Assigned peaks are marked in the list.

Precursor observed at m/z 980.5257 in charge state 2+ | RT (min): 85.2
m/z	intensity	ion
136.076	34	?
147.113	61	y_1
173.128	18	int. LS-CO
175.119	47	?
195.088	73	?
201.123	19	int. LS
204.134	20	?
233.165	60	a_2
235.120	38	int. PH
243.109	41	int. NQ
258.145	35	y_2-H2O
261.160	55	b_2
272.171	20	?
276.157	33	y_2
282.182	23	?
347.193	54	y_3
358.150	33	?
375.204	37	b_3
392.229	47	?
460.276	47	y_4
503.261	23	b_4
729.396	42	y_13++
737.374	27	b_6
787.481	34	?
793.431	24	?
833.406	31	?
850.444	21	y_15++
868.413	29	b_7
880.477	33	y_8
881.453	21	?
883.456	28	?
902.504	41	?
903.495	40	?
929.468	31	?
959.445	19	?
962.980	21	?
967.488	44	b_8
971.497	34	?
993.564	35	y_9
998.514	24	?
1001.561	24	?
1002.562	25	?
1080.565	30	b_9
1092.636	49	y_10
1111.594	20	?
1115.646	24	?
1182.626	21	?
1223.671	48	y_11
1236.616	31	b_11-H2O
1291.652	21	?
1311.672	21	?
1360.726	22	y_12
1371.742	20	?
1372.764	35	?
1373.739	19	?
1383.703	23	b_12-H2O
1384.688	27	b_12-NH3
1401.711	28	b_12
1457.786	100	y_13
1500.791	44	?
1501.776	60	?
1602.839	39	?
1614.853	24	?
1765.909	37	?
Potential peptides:
#1 FLNQPHMVLSSFVLAEK (prob. 99%)
PTMs: none
Theoretical neutral mass: 1959.0288 Da
Mass error: +4.1 ppm
Intensity explained: 51%
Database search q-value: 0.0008
From protein: Fatty acid synthase (FASN, P49327)
Location: 2098-2114
Observed mass: 1959.037 Da

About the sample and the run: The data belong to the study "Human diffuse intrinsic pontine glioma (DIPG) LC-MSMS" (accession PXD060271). Source species: Homo sapiens. The sample: material: cells; extract: anti-Flag immunoprecipitation. Peptides were generated by digestion with trypsin. How were the spectra acquired? On Q Exactive HF, using HCD.